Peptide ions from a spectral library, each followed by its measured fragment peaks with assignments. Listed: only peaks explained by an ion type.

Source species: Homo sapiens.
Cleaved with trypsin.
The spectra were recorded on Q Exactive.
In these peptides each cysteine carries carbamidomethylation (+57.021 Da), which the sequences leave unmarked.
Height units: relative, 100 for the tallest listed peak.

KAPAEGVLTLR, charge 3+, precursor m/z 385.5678
```text
141.102[5] [int. AP-CO]
158.092[7] [y1-NH3+]
169.097[11] [int. AP]
175.118[32] [y1+]
183.112[4] [b2-NH3+]
185.164[15] [int. VL-CO]
186.123[3] [y3-H2O++]
187.071[3] [int. EG]
187.144[12] [int. LT-CO]
197.128[2] [int. LT-H2O]
200.139[3] [b2+]
213.159[4] [int. VL]
215.138[10] [int. LT]
240.133[3] [b5-H2O++]
251.670[4] [y4++]
271.176[10] [y2-NH3+]
288.202[20] [y2+]
297.192[2] [b3+]
298.139[15] [int. PAE]
351.202[4] [b4-NH3+]
355.160[28] [int. PAEG]
368.229[14] [b4+]
369.177[3] [int. APAE]
372.224[5] [y3-NH3+]
389.250[76] [y3+]
454.228[12] [int. PAEGV]
479.261[4] [b5-H2O+]
484.322[11] [y4-H2O+]
497.271[5] [b5+]
502.333[100] [y4+]
526.298[8] [a6+]
536.280[7] [b6-H2O+]
537.268[8] [b6-NH3+]
554.292[36] [b6+]
601.401[5] [y5+]
625.365[6] [a7+]
635.348[3] [b7-H2O+]
653.360[15] [b7+]
658.424[22] [y6+]
```
Match confidence: high, 99%

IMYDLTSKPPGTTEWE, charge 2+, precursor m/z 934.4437
```text
148.060[4] [y1+]
159.091[39] [W immonium]
217.136[53] [a2+]
245.131[32] [b2+]
312.154[4] [int. DLT-H2O]
330.165[5] [int. DLT]
334.139[25] [y2+]
392.181[12] [int. YDL]
410.137[23] [int. MYD]
493.228[4] [int. YDLT]
495.227[4] [a4+]
523.221[18] [b4+]
608.311[4] [a5+]
636.300[5] [b5+]
719.340[4] [b6-H2O+]
737.348[5] [b6+]
819.352[10] [y7+]
898.395[9] [y8-H2O+]
916.402[100] [y8+]
952.484[4] [b8+]
1044.494[15] [y9+]
1131.530[17] [y10+]
1232.581[22] [y11+]
1345.658[7] [y12+]
1460.683[7] [y13+]
1534.749[8] [b14+]
1535.754[8] [b14+ iso1]
1623.763[8] [y14+]
```
Match confidence: high, 99%